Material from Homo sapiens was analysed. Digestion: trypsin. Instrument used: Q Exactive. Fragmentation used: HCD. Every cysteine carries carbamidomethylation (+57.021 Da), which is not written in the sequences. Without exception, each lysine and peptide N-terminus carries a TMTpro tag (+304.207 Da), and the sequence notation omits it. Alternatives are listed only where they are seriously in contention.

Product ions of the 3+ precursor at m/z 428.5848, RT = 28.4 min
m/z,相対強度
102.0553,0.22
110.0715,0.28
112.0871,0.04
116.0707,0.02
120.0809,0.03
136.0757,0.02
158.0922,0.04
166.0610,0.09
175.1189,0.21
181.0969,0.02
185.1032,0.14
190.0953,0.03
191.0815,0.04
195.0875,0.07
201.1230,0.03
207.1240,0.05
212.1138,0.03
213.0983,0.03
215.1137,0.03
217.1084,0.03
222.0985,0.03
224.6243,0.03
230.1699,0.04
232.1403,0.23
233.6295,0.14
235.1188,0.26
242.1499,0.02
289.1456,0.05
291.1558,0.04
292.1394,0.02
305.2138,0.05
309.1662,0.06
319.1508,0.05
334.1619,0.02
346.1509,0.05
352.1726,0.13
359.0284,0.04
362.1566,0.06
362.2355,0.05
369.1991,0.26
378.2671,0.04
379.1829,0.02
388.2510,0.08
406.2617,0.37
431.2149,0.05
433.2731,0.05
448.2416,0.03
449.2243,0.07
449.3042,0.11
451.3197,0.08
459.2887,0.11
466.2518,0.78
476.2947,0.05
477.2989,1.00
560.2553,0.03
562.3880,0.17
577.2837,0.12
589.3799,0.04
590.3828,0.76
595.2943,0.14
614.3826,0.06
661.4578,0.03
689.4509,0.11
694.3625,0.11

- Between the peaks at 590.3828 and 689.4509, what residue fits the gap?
  For a gap of 99.0681, the match is valine (V), with residue mass 99.0684.

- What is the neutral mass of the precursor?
  Taking the proton mass 1.00728 off the m/z and then multiplying by 3 gives 1282.733 Da.

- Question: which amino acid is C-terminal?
  R, arginine.

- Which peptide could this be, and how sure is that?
  TALVEPHGR
How sure: near certain, 99%

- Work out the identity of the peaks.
  102.0553: imm. E
110.0715: imm. H
112.0871: imm. R-NH3
158.0922: y1-NH3
175.1189: y1
185.1032: y3++
195.0875: internal HG
207.1240: internal PH-CO
215.1137: y2-NH3
232.1403: y2
233.6295: y4++
235.1188: internal PH
289.1456: y5-H2O++
292.1394: internal PHG
305.2138: intact tag
352.1726: y3-NH3
369.1991: y3
378.2671: a1
406.2617: b1
448.2416: y4-H2O
449.2243: y4-NH3
449.3042: a2
459.2887: b2-H2O
466.2518: y4
477.2989: b2
562.3880: a3
577.2837: y5-H2O
590.3828: b3
595.2943: y5
661.4578: a4
689.4509: b4
694.3625: y6